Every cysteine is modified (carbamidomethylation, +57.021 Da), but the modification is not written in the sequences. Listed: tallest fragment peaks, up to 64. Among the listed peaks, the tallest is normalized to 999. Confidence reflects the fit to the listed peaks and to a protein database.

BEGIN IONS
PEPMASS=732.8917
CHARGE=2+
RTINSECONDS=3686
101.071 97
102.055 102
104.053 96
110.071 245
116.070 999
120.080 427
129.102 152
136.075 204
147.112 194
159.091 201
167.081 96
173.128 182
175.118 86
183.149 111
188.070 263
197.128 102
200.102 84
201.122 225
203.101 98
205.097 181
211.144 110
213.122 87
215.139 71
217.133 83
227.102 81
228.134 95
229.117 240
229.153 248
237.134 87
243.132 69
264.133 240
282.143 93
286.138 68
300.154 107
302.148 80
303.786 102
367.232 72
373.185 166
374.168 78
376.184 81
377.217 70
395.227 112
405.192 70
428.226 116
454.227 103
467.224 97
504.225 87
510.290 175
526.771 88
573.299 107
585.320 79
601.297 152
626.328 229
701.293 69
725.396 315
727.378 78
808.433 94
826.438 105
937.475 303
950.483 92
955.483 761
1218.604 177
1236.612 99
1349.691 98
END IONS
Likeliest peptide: VEFIHVTEPPSLP
Match probability: 99%
Lower-ranked matches: none
Theoretical neutral mass: 1463.7660 Da; Error: +1.9 ppm; Share of listed intensity explained: 58%; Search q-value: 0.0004; Neutral mass: 1463.769 Da; Termini: one end was not made by the enzyme; Residues the ladder does not order: V1-E2, I4-H5, P10-S11
Marked peaks:
- immonium E, 102.055
- immonium H, 110.071
- y1, 116.070
- immonium F, 120.080
- a2, 201.122
- y2-H2O, 211.144
- internal EP, 227.102
- b2, 229.117
- y2, 229.153
- internal HV, 237.134
- internal PPS-H2O, 264.133
- internal PPS, 282.143
- b3, 376.184
- y4-H2O, 395.227
- internal HVTE, 467.224
- y5, 510.290
- b9 2+, 526.771
- b5, 626.328
- b6, 725.396
- b7-H2O, 808.433
- b7, 826.438
- b8-H2O, 937.475
- b8, 955.483
- b11-H2O, 1218.604
- b11, 1236.612
- b12, 1349.691

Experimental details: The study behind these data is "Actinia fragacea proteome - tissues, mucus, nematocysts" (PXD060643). Sample origin: Actinia fragacea. Experimental condition: extract: SDT buffer protein extract, trypsin digest. The protein sample was treated with trypsin for digestion. Instrument used: Q Exactive HF. Fragmentation used: HCD.